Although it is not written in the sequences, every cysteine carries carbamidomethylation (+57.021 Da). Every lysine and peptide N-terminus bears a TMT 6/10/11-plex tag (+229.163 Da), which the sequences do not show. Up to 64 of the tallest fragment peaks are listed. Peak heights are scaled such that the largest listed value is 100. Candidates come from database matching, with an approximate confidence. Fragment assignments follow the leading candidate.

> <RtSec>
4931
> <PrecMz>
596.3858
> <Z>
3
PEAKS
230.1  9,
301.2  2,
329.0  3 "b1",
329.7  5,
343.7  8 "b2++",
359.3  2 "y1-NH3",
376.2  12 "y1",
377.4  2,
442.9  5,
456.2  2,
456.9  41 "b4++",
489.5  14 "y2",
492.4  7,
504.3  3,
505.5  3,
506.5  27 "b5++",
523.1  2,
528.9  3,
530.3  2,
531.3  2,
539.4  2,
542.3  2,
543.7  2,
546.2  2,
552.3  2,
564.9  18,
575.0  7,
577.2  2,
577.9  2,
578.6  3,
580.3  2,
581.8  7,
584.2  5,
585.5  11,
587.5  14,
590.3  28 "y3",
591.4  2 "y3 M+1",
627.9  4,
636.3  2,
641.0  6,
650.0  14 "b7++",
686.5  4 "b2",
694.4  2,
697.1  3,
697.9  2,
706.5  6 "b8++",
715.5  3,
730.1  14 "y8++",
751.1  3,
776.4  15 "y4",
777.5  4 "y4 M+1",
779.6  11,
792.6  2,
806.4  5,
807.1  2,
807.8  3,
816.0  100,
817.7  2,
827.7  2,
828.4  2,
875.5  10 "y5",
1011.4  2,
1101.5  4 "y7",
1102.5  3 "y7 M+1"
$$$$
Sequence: VKPEVWTLK - 99%
Matched intensity: 43%
Backbone bonds with an ion: 7 of 8
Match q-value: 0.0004
From protein: Proteasome activator complex subunit 2 (Psme2, P97372)
Termini: one end was not made by the enzyme
Order not fixed by the main ion series: P3-E4

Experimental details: Material from Mus musculus was analysed. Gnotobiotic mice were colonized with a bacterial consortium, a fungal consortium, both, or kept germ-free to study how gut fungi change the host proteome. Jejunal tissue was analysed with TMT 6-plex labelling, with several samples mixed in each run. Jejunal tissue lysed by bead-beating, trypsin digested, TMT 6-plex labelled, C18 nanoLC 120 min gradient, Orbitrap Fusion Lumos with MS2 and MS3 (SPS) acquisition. Conditions of this sample: material: jejunal tissue. Proteins were cut into peptides with trypsin. Acquired on Orbitrap Fusion Lumos with CID. Fragment tolerance: 0.5 m/z.